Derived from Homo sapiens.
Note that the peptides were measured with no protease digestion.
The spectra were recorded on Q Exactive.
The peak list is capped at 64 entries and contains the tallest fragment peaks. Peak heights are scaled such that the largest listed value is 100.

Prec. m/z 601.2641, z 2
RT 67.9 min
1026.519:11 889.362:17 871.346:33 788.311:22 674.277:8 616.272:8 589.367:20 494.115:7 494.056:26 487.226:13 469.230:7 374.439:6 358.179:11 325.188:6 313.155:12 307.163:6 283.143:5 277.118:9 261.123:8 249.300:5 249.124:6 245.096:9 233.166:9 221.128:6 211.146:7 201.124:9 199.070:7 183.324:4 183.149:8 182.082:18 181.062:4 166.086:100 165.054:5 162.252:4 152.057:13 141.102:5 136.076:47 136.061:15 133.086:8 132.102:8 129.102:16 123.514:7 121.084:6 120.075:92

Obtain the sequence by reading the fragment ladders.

The 2+ precursor at m/z 601.2641 corresponds to a neutral mass of 1200.514 Da.

Reading the b ions from the N-terminus, with a proton (1.007) as the start:
b2 245.096: +244.089 = a gap (could be D + E, or M(+15.99) + P, in either order)
b3 358.179: +113.083 = L/I
b4 487.226: +129.047 = E
b5 616.272: +129.046 = E
b7 788.311: +172.039 = a gap (could be D + G, in either order)
b8 889.362: +101.051 = T
From the last b ion up to MH+ less water: 294.15 = a gap consistent with F + F

From these steps alone: [gap 244.089]LEE[gap 172.039]T[gap 294.15]. Any L could be I.

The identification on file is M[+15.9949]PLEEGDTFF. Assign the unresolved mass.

M[+15.9949]P weighs 244.088, for the gap of 244.089.
GD weighs 172.048, for the gap of 172.039.
FF weighs 294.137, for the gap of 294.15.
Whole peptide: calculated 1200.501 Da, measured 1200.514.

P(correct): 99%
Marked peaks: y1 166.09, b2 245.10, y2 313.16, b3 358.18, internal PLEE 469.23, b4 487.23, b5 616.27, b7 788.31, b8-H2O 871.35, b8 889.36